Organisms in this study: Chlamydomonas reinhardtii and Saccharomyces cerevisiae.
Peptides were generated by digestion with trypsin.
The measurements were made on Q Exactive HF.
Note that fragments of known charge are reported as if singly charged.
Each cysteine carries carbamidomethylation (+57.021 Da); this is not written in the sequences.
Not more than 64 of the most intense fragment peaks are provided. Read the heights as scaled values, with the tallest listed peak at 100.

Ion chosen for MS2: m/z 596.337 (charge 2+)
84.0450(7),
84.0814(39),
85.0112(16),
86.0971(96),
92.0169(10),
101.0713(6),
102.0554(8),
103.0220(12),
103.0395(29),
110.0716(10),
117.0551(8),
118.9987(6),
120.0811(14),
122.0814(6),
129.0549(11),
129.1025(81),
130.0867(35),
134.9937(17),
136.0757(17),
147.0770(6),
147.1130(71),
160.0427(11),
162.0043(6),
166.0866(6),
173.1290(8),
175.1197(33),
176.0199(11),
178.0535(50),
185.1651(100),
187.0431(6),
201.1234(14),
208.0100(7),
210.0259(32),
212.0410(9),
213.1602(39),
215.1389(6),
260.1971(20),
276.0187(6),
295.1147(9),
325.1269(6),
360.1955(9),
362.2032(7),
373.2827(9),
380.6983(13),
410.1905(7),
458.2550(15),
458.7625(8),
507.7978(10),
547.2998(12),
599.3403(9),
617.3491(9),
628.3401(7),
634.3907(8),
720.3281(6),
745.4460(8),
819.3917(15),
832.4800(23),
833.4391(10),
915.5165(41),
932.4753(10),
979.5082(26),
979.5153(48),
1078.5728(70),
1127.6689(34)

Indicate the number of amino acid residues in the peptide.
The peptide has 10 residues.

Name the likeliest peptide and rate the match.
LVM(ox)SKEDLLK [99%]

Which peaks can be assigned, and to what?
147.1130 y1
260.1971 y2
373.2827 y3
617.3491 y5
745.4460 y6
832.4800 y7
979.5153 y8
1078.5728 y9
213.1602 b2
360.1955 b3
819.3917 b7
932.4753 b8
129.1025 y1-H2O
130.0867 y1-NH3
599.3403 y5-H2O
915.5165 y8-CH4SO
185.1651 a2
84.0450 E-H2O immonium
84.0814 K-NH3 immonium
86.0971 L/I immonium
102.0554 E immonium

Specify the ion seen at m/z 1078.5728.
mz=1078.5728; ion=y9; description=the last 9 residues (VMSKEDLLK), charge 1+

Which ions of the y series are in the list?
y1, y2, y3, y5, y6, y7, y8 and y9.

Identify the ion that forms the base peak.
m/z 185.1651: a2, the first 2 residues (LV), charge 1+, minus CO.

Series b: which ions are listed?
b2, b3, b7 and b8.